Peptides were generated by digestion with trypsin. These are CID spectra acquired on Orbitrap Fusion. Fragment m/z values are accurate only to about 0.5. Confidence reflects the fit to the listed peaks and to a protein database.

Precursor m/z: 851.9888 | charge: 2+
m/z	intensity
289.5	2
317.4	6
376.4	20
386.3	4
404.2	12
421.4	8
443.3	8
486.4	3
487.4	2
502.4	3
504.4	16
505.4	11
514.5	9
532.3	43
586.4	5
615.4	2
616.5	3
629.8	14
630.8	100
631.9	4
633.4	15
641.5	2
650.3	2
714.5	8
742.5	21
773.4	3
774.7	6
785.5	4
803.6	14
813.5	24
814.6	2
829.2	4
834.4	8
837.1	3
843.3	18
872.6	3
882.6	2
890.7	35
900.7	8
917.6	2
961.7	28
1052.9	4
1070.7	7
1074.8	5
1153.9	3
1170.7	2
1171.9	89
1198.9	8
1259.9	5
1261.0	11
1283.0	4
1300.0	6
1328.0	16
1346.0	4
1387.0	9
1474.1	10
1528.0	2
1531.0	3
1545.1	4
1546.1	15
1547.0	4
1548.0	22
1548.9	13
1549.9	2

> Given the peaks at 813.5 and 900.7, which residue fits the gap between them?
The distance between the peaks is 87.2, which fits the residue mass of serine (S), 87.0.

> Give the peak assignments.
- a1, 289.5
- b1, 317.4
- y1 or a2, 376.4
- b2-H2O, 386.3
- b2, 404.2
- a3, 504.4
- b3-H2O, 514.5
- b3, 532.3
- y8++, 586.4
- y3-H2O, 615.4
- y3-NH3, 616.5
- y3, 633.4
- b5, 742.5
- y4, 803.6
- b6, 813.5
- b6 M+1, 814.6
- prec-H2O++, 843.3
- b7-H2O, 882.6
- y5, 890.7
- b7, 900.7
- y6, 961.7
- b8-H2O, 1052.9
- b8, 1070.7
- y7, 1074.8
- y8-H2O, 1153.9
- a9, 1170.7
- y8, 1171.9
- b9, 1198.9
- y9-NH3, 1283.0
- y9, 1300.0
- b10, 1328.0
- y10, 1387.0

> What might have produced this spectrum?
(tmt)-SSQPLASK(ac)QEK(tmt) - 99%

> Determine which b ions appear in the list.
b1, b2, b3, b5, b6, b7, b8, b9 and b10.

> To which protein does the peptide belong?
High mobility group protein HMG-I/HMG-Y (HMGA1, P17096), residues 8 to 18.